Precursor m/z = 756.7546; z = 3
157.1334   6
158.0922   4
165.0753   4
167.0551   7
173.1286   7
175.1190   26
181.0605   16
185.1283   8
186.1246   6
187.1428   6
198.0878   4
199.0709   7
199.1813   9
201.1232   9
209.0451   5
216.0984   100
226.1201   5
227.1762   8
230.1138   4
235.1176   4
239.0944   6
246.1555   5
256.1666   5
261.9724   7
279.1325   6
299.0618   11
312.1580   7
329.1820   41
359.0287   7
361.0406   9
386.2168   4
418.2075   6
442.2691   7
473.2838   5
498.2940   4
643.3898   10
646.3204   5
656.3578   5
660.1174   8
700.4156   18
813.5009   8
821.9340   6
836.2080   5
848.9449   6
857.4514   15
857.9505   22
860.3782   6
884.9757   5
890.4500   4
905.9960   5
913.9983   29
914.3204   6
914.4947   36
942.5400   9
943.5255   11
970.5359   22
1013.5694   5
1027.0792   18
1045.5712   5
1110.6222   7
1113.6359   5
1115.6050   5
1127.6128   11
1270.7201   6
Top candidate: SQLIIANLSGRGDKDVQQVAR
Confidence in the match: confident
Other possibilities: nothing close
PTMs: none | Formula: C95H166N32O32 | Matched intensity: 65% | Bond coverage: 10 of 20 | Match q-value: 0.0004 | Organism: Nitrospira moscoviensis | Order not shown by the fragments: S1-Q2, N7-D13, K14-D15, V16-Q17, Q18-V19
Explained peaks:
* 157.1334 = int IA-CO
* 158.0922 = y1-NH3
* 173.1286 = int LS-CO
* 175.1190 = y1
* 185.1283 = int IA
* 198.0878 = b2-H2O
* 199.0709 = b2-NH3
* 199.1813 = int LI-CO
* 201.1232 = int LS
* 216.0984 = b2
* 227.1762 = int LI
* 246.1555 = y2
* 312.1580 = b3-NH3
* 329.1820 = b3
* 442.2691 = b4
* 473.2838 = y4
* 700.4156 = y6
* 821.9340 = y15^2
* 848.9449 = y16-NH3^2
* 857.4514 = y16^2
* 857.9505 = y16^2+i
* 913.9983 = y17^2
* 914.4947 = y17^2+i
* 943.5255 = y8
* 970.5359 = y18^2
* 1027.0792 = y19^2

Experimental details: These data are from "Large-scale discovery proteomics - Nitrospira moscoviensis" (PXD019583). The specimen is from Nitrospira moscoviensis. Conditions of this sample: strain: M-1; genome: NZ_CP011801.1; material: cells; medium: NOB mineral salts medium with nitrite; setting: membrane bioreactor, steady state; extract: membrane protein fraction (DDM solubilised). The digesting enzyme was trypsin. Instrument for these spectra: Q Exactive.